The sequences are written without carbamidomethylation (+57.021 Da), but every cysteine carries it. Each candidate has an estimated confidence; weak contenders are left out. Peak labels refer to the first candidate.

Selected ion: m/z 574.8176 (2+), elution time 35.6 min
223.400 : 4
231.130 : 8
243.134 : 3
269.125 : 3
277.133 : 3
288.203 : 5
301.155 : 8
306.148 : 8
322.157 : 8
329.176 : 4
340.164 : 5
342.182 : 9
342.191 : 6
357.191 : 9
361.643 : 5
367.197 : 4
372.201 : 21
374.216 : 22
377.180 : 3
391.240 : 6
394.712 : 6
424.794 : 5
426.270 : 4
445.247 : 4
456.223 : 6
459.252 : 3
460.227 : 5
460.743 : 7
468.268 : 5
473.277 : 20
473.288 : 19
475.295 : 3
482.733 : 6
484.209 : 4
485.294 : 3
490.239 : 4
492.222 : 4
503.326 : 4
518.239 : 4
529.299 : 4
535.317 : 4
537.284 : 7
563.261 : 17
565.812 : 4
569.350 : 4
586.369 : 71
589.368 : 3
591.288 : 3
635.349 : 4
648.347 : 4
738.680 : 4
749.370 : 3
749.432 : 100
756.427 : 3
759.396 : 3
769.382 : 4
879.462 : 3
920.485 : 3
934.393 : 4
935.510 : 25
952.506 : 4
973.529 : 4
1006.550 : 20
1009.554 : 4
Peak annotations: y3 +AQR 374.216 | y4 +V 473.288 | y5 +I 586.369 | y6 +Y 749.432 | y7 +W 935.510 | y8 +A 1006.550 | b5 563.261 | y3-NH3 357.191 | p-H2O++ 565.812 | int AAWY 492.222
Shortlist:
* AAAWYIVAQR (99%)
Molecular formula: C54H81N15O13 | Monoisotopic mass: 1147.6138 Da | Precursor error: +5.9 ppm | Matched intensity: 51% | Taxon: Brucella abortus | Measured neutral mass: 1147.621 Da | Stretches of unproven order: A8-R10

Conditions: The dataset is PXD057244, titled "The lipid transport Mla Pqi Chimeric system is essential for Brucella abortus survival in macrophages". Source species: Brucella abortus. Sample conditions: material: cell lysate; extract: Strep-tag affinity pull-down of MpcA (MagStrep XT beads). enzyme=trypsin. Acquired on timsTOF Pro.